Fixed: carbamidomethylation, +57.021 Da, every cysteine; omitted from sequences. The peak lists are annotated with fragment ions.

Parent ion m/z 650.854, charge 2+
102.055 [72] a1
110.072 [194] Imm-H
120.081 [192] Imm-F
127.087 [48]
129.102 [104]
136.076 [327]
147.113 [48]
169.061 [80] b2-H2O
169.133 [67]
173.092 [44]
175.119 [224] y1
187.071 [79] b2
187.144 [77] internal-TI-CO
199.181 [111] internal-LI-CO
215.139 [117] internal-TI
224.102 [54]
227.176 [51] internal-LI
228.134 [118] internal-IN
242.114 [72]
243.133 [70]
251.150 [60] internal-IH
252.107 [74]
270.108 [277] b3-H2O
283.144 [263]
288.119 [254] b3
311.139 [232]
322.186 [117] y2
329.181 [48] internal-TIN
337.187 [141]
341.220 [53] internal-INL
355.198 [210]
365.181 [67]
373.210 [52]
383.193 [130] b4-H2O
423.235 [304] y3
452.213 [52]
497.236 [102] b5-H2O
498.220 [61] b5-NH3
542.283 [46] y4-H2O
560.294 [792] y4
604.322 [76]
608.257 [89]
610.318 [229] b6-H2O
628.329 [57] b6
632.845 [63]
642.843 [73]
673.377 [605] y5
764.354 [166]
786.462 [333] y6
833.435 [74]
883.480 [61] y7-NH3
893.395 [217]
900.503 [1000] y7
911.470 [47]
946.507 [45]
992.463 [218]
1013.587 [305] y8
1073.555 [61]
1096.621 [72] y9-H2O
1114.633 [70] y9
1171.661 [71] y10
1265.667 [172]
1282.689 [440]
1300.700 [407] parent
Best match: EGTINLIHTFR [99%]
PTMs: none; Theoretical neutral mass: 1299.6935 Da; Explained intensity: 65%; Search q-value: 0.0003; Precursor neutral mass: 1299.693 Da

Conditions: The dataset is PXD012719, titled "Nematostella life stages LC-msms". The sample material stems from Nematostella vectensis. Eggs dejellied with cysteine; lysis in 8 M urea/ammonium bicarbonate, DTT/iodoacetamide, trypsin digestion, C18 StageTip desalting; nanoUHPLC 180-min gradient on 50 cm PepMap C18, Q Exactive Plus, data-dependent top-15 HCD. Proteins were subjected to digestion with trypsin. Fragment m/z values are singly charged equivalents where a charge could be assigned, and as recorded otherwise.